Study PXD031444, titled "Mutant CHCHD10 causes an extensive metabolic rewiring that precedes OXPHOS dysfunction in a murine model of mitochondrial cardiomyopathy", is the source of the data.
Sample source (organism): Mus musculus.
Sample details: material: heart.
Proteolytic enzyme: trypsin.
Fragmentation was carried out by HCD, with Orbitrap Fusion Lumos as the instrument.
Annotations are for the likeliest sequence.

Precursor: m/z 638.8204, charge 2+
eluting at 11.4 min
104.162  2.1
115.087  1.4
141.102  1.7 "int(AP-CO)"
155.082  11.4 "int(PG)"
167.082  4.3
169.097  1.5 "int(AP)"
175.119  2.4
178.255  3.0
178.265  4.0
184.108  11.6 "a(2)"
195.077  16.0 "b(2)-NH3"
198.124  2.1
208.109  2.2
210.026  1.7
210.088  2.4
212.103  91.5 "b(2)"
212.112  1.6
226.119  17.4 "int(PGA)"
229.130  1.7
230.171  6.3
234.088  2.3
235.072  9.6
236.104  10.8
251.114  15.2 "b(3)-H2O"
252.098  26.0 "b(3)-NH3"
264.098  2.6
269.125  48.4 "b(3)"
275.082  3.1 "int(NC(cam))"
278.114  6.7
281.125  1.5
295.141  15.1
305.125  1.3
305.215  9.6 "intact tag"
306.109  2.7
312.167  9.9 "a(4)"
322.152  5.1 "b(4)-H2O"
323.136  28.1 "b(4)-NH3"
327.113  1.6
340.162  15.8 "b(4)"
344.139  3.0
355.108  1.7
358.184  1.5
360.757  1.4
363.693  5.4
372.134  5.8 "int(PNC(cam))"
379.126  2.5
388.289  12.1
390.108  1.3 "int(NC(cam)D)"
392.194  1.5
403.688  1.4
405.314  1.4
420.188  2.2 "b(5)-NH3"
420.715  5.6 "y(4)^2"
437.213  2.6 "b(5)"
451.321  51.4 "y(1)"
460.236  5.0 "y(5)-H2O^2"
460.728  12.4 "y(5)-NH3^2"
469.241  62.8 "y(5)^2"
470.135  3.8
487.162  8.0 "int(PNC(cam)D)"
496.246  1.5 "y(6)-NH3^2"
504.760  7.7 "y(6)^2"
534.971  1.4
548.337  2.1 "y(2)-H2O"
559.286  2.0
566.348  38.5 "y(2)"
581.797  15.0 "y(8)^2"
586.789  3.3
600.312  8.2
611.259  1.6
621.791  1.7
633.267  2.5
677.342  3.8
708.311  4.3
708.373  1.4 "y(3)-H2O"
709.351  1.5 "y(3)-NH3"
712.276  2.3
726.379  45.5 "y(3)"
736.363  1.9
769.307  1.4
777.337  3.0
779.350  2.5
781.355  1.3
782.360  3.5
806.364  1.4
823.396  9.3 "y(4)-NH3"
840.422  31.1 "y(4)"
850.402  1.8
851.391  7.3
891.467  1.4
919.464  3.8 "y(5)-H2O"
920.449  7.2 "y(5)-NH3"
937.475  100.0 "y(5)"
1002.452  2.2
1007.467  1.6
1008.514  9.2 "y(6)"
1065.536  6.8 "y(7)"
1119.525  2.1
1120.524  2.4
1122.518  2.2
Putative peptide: NPGAPNC(cam)DK(tmtpro) (prob. 0.99)
Precursor error: +4.7 ppm
Share of listed intensity explained: 80%
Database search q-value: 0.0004
Protein match: Sarcalumenin (Srl, Q7TQ48)
Measured neutral mass: 1275.626 Da
Residues the ladder does not order: none